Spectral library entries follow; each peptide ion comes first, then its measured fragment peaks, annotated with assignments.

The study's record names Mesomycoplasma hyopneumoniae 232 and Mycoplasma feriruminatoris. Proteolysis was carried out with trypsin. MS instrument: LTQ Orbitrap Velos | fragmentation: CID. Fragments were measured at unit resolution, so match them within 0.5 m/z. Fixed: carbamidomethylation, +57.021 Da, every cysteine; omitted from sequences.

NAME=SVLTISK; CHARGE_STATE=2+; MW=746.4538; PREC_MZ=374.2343
#m/z, Int., assignment
561.4, 999, y5
159.1, 320, a2
187.1, 232, b2
562.4, 131, y5 iso1
471.4, 126, 
448.3, 103, y4
277.1, 51, 
249.2, 44, 
300.2, 31, b3
543.4, 31, y5-H2O
472.4, 28, 
114.1, 19, 
600.4, 18, 
281.3, 17, 
347.4, 16, 
120.1, 14, 
186.2, 13, 
255.1, 13, 
160.1, 12, 
449.4, 10, y4 iso1
Match probability: 0.95

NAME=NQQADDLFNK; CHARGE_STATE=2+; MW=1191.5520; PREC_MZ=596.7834
#m/z, Int., assignment
822.4, 999, y7
950.5, 818, y8
338.1, 744, 
751.4, 582, y6
560.2, 399, 
326.1, 370, 
423.3, 361, 
823.4, 326, y7 iso1
951.5, 301, y8 iso1
408.2, 288, y3
380.1, 284, 
451.2, 275, 
933.4, 272, y8-NH3
411.2, 271, 
531.0, 269, 
570.9, 256, 
521.3, 246, y4
340.2, 242, 
260.1, 238, 
243.1, 237, b2
561.2, 235, 
671.3, 221, 
562.5, 215, 
636.3, 212, y5
425.2, 203, b4-NH3
528.1, 202, 
371.2, 194, b3
226.0, 191, b2-NH3
467.3, 187, 
534.2, 185, 
274.2, 184, 
617.5, 180, 
752.4, 178, y6 iso1
550.2, 175, 
439.2, 163, 
522.3, 162, 
672.3, 158, 
932.4, 157, b8
394.1, 155, 
442.2, 148, b4
300.1, 148, 
495.1, 147, 
337.1, 144, 
569.5, 137, 
482.6, 133, 
318.1, 132, 
433.0, 128, 
415.1, 127, 
453.3, 126, 
540.0, 123, y9++
279.1, 119, 
477.2, 116, 
1088.6, 111, 
544.6, 110, 
637.3, 110, y5 iso1
535.3, 108, 
552.3, 105, 
261.1, 105, 
777.1, 105, 
469.2, 99, 
217.1, 96, 
551.2, 95, 
463.2, 94, 
568.2, 93, 
Match probability: 0.99

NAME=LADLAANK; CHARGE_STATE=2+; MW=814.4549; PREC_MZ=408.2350
#m/z, Int., assignment
631.4, 999, y6
632.4, 261, y6 iso1
185.1, 234, b2
300.2, 201, b3
702.4, 175, y7
157.1, 144, a2
516.3, 140, y5
332.3, 111, y3
261.2, 66, y2
703.4, 64, y7 iso1
484.3, 63, b5
517.4, 42, y5 iso1
226.1, 37, 
368.1, 35, 
244.1, 27, y2-NH3
652.4, 25, b7-NH3
366.9, 25, 
379.2, 24, 
377.8, 24, 
555.3, 24, b6
351.1, 23, 
372.5, 23, 
297.1, 22, 
246.1, 22, 
333.2, 20, 
553.3, 20, 
614.4, 18, 
253.2, 18, 
363.0, 18, 
413.3, 18, 
543.6, 17, 
147.2, 17, 
225.3, 16, 
371.1, 16, 
529.5, 16, 
272.3, 16, 
301.2, 15, 
381.9, 15, 
456.4, 15, 
684.5, 15, 
485.3, 15, b5 iso1
670.4, 14, 
129.1, 14, 
436.5, 14, 
364.4, 14, 
380.9, 14, 
362.0, 13, 
186.2, 13, 
603.4, 13, 
416.4, 13, 
320.4, 13, 
363.7, 12, 
243.2, 12, 
228.2, 12, 
613.4, 11, 
158.2, 11, 
712.4, 11, 
368.9, 11, 
359.1, 11, 
440.4, 11, 
311.2, 11, 
329.4, 11, 
346.5, 10, 
315.2, 10, 
Match probability: 0.99